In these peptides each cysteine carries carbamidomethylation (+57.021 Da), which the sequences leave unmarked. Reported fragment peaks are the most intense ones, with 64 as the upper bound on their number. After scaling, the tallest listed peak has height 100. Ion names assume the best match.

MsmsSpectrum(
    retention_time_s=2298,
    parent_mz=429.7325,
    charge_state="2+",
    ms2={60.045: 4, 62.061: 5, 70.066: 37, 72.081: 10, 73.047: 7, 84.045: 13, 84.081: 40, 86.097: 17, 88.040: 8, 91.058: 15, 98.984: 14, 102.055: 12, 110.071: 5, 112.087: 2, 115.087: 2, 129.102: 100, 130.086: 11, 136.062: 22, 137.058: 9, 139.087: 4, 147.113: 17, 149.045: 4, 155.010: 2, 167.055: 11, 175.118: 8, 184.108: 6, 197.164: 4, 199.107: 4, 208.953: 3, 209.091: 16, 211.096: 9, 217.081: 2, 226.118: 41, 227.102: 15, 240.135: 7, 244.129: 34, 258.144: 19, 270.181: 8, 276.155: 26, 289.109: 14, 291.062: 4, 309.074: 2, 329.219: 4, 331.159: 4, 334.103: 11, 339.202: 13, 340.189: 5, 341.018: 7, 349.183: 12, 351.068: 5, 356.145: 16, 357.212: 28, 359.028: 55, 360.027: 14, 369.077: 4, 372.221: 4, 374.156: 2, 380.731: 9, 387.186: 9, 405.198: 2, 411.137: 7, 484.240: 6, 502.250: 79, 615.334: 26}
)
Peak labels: y1+ +K at 147.113 | y2+ +E at 276.155 | y3+ +E at 405.198 | y4+ +P at 502.250 | y5+ +I at 615.334 | y6++ +K at 372.221 | b2+ +DK at 244.129 | b3+ +I at 357.212 | y1-H2O+ at 129.102 | y1-NH3+ at 130.086 | y2-H2O+ at 258.144 | y3-H2O+ at 387.186 | y4-H2O+ at 484.240 | b2-H2O+ at 226.118 | b2-NH3+ at 227.102 | b3-H2O+ at 339.202 | b3-NH3+ at 340.189 | a1+ at 88.040 | a3+ at 329.219 | int PEE at 356.145 | P immonium at 70.066 | E-H2O immonium at 84.045 | K-NH3 immonium at 84.081 | L/I immonium at 86.097 | E immonium at 102.055
Shortlist:
1) DKIPEEK (prob. 0.99)
Modified residues: none
Theoretical neutral mass: 857.4494 Da
Mass error: +1.2 ppm
Share of listed intensity explained: 63%
Cleavages seen: 6 of 6
Organism: Macaca mulatta
Order not fixed by the main ion series: none

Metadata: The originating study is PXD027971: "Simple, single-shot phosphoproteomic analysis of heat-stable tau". The study's record names Macaca mulatta and Rattus norvegicus. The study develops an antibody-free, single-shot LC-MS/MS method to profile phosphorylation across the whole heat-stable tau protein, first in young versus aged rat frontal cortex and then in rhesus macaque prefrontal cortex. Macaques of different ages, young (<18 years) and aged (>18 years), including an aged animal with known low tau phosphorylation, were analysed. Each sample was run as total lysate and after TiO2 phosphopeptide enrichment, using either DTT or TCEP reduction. Digested with trypsin. The instrument in this experiment was Q Exactive.